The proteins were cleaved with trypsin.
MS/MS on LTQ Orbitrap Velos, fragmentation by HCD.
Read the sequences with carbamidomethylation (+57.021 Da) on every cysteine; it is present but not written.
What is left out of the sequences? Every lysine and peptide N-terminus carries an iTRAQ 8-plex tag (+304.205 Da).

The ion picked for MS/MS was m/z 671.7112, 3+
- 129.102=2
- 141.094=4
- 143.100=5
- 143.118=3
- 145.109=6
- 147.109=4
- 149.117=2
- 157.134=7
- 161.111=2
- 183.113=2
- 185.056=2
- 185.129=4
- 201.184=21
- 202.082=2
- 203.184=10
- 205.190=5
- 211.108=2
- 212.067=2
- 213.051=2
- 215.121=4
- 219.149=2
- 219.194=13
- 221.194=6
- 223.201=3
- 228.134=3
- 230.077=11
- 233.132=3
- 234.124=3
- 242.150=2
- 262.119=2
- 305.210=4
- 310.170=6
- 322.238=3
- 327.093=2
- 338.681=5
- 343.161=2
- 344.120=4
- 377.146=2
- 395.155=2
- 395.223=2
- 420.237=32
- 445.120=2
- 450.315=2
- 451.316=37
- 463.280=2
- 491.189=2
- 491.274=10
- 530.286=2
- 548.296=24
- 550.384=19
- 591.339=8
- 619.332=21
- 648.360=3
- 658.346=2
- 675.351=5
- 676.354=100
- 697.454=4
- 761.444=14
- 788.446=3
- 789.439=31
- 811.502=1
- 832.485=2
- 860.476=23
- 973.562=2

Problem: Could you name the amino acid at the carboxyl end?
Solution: Lysine, written K.

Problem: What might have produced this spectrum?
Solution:
#1 DAGAGIALNDNFVK 0.99

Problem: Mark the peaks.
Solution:
676.35,b5
451.32,y1
420.24,b1
789.44,b6
548.30,b3
860.48,b7
619.33,b4
550.38,y2
761.44,a6
230.08,int ND
491.27,b2
591.34,a4
157.13,int IA-CO
185.13,int IA
344.12,int NDN
305.21,intact tag
697.45,y3
648.36,a5
228.13,int LN
234.12,int NF-CO
788.45,y13-H2O++
658.35,b5-H2O
530.29,b3-H2O
463.28,a2
343.16,int LND
491.19,int NDNF
377.15,int DNF
973.56,b8
202.08,int ND-CO
262.12,int NF
832.49,a7
242.15,int AGI
811.50,y4

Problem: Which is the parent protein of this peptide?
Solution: Glyceraldehyde-3-phosphate dehydrogenase (Gapdh, P04797, Rattus norvegicus), residues 294 to 307 (other genes whose proteins hold it: 9).